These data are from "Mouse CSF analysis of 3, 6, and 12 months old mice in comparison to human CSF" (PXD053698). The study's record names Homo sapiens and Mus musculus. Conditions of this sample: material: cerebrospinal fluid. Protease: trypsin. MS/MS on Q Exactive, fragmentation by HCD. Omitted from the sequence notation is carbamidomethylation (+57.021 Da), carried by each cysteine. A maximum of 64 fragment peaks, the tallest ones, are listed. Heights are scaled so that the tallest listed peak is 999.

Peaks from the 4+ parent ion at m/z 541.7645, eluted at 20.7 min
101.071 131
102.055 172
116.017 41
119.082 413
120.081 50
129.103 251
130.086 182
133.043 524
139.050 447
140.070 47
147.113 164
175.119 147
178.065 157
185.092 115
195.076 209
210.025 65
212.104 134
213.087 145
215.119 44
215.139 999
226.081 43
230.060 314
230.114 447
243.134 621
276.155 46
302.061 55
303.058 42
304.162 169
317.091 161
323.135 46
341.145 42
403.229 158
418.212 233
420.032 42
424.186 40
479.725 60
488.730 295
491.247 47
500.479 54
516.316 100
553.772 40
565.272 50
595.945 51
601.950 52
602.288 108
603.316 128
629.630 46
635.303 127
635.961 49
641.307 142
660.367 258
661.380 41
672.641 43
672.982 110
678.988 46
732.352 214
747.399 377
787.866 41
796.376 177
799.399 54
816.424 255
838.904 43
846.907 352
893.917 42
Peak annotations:
immonium Q	101.071
immonium E	102.055
y1-H2O	129.103
y1-NH3	130.086
y1	147.113
a2	215.139
b2	243.134
y2	276.155
y7++	418.212
y4	491.247
y9++	553.772
y10++	603.316
y16+++	641.307
y12++	732.352
y13-NH3++	787.866
y13++	796.376
y14++	846.907
First choice: IETQTQEEVRDSKENTEK [near certain, 99%]
Modifications: none
Elemental formula: C87H146N26O38
Calculated mass: 2163.0291 Da
Precursor error: -0.1 ppm
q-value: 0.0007
Source protein: Secretogranin-2 (Scg2, Q03517)
Organism: Mus musculus
Neutral mass: 2163.029 Da
Stretches of unproven order: I1-E2, T3-Q4, R10-D11, S12-E14, N15-T16